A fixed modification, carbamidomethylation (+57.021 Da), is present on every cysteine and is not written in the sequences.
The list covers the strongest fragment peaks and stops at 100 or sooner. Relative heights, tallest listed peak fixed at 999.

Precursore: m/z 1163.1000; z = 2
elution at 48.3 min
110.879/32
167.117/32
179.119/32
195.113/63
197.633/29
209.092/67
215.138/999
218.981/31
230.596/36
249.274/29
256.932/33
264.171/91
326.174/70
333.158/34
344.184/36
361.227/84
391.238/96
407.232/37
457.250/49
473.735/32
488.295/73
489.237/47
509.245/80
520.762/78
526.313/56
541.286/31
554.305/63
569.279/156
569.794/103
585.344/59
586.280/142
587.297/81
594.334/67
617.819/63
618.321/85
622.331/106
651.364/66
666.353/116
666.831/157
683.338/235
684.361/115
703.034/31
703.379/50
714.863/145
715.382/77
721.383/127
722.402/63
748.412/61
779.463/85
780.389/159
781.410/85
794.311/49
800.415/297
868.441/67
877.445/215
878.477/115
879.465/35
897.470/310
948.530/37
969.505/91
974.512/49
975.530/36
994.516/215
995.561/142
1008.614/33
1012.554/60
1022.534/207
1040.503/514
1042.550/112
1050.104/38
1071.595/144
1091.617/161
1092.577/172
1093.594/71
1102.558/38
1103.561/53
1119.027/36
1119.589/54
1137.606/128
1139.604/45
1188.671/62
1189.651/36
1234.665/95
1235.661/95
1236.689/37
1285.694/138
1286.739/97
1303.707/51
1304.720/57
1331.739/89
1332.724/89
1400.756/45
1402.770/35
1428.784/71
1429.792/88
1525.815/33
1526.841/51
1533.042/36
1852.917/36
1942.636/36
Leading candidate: EELHLVM[Oxidation]TAPPPPPPPVYEPV (almost certain)
Chemical formula: C109H165N23O31S | Mass error: +4.0 ppm | Bonds covered: 13 of 20 | Source protein: Ezrin (EZR, P15311) | Position in protein: 461-481 | Neutral mass: 2324.185 Da
Explained peaks: 215.138 -> y2, 326.174 -> y3-H2O, 344.184 -> y3, 489.237 -> y4-H2O, 509.245 -> b4, 569.279 -> b10²⁺, 617.819 -> b11²⁺, 618.321 -> b11²⁺ 13C, 622.331 -> b5, 683.338 -> int PPPVYE, 703.379 -> y6, 714.863 -> b13²⁺, 721.383 -> b6, 800.415 -> y7, 868.441 -> b7, 879.465 -> y8-H2O, 897.470 -> y8, 994.516 -> y9, 1040.503 -> b9, 1285.694 -> y12

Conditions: Material from Homo sapiens was analysed. Precursors were fragmented using HCD.